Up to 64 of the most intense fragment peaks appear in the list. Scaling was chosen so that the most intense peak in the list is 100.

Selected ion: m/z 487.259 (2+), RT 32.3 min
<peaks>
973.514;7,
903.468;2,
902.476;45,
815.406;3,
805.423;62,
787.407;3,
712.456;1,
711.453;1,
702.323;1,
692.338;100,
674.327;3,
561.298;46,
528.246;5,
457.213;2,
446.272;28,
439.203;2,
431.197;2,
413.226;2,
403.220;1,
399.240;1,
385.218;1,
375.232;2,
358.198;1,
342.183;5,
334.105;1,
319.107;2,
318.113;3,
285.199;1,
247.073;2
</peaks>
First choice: APIMDALSR
Estimated confidence: 99%
PTMs: none | Formula: C41H72N12O13S | Calculated monoisotopic mass: 972.5063 Da | Intensity explained: 95% | Cleavages seen: 6 of 8 | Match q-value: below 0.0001 | Organism: Caulobacter vibrioides | Neutral mass: 972.503 Da
Fragment assignments: internal MD 247.073, internal MDA 318.113, internal PIM 342.183, y3 375.232, y7^2 403.220, b4 413.226, internal IMDA 431.197, y4 446.272, internal PIMD 457.213, b5 528.246, y5 561.298, y6-H2O 674.327, y6 692.338, y7-H2O 787.407, y7 805.423, y8 902.476, precursor 973.514

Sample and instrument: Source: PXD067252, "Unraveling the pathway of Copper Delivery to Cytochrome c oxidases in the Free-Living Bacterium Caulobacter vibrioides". Sample source (organism): Caulobacter vibrioides NA1000. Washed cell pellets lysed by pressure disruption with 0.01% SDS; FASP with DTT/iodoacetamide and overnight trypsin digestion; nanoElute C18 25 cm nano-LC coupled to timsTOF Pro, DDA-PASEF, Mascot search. Digestion: trypsin. MS instrument: timsTOF Pro.